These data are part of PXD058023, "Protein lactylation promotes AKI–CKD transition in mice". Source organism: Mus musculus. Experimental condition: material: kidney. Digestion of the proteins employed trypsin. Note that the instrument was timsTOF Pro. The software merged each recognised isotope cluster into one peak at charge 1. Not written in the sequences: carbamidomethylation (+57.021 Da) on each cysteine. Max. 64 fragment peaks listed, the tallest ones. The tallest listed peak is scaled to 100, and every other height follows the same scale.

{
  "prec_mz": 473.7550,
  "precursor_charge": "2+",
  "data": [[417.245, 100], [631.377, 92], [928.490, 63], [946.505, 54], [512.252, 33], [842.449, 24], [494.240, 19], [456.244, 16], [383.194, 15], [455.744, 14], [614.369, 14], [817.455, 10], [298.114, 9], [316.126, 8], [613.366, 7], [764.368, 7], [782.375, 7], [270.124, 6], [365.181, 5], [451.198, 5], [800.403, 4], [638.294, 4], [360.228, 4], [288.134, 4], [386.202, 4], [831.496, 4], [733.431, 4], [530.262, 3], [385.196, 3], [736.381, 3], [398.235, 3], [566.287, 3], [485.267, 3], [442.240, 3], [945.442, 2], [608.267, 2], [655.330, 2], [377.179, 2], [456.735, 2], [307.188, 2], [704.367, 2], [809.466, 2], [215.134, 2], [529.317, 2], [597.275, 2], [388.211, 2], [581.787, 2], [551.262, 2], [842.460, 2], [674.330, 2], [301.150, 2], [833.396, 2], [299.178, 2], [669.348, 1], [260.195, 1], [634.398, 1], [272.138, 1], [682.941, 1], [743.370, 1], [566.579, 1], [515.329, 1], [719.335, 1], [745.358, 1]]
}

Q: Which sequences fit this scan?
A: EWK(+86.04)GNVK
Match confidence: 0.90

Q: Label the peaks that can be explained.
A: a2+ = 288.13 | b2-H2O+ = 298.11 | b2+ = 316.13 | y3+ = 360.23 | K(+86.04)GN internal = 386.20 | y4+ = 417.25 | b3-H2O+ = 512.25 | b3+ = 530.26 | y5+ = 631.38 | b6-H2O+ = 782.38 | b6+ = 800.40 | y6+ = 817.46 | prec+ = 946.51

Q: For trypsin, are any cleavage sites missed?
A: No missed sites.

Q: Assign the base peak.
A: m/z 417.245: y4+, the last 4 residues (GNVK), charge 1+.

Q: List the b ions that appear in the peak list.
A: b2, b3 and b6.

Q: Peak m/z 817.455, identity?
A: The annotation at m/z 817.455 is y6+, which stands for the last 6 residues (WKGNVK), charge 1+.